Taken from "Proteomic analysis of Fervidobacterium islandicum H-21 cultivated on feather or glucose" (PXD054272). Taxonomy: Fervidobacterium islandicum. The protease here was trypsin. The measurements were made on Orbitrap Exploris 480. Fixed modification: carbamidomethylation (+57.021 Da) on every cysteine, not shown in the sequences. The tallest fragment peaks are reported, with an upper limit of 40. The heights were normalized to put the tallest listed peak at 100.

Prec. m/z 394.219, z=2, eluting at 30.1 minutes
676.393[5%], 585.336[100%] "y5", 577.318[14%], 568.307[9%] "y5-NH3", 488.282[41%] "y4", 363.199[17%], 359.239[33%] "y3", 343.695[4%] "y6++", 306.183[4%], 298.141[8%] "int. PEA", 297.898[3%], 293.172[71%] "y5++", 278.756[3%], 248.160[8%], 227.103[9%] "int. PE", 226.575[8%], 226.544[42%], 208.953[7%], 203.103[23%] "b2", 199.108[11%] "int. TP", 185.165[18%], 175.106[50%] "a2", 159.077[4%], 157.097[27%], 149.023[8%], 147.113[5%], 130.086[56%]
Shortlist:
#1 TTPEAIR [0.98]
Elemental formula: C33H58N10O12; Bonds covered: 4 of 6; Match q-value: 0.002; From protein: S8 family serine peptidase (NA23_05775, A0AAI8CLQ9); Position in protein: 396-402; Protein's organism: Fervidobacterium islandicum; Order not fixed by the main ion series: A5-R7